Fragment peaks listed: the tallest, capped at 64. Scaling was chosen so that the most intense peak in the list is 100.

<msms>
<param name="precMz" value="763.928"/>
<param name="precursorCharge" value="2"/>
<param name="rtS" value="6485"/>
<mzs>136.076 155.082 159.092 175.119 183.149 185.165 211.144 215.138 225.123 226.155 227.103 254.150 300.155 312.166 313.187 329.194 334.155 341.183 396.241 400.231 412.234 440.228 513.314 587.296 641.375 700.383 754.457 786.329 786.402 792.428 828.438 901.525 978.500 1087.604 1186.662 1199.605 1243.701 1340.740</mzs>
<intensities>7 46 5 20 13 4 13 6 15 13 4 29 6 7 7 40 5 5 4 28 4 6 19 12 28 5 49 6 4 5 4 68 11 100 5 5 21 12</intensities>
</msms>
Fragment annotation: 1087.604 = y(9), 901.525 = y(8), 754.457 = y(7), 155.082 = internal-PG, 329.194 = y(3), 254.150 = internal-PGV, 400.231 = y(4), 641.375 = y(6), 1243.701 = y(11), 175.119 = y(1), 513.314 = y(5), 587.296 = internal-PGVWF, 1340.740 = y(12), 313.187 = a(4), 312.166 = y(3)-NH3, 440.228 = internal-PGVW, 1186.662 = y(10), 700.383 = internal-PGVWFL, 159.092 = W immonium, 341.183 = b(4), 334.155 = internal-WF
Possible identities:
- VSPGVWFLQLAPGR: 0.99
PTMs: none; Elemental formula: C73H111N19O17; Explained intensity: 81%; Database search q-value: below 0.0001; Source protein: UDP-glucose:glycoprotein glucosyltransferase 1 (KK1_017746, A0A151T7Z7); Location: 1144-1157

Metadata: Sample from Cajanus cajan. Sample conditions: material: leaf. Proteolysis: trypsin. Spectra were acquired on Q Exactive HF.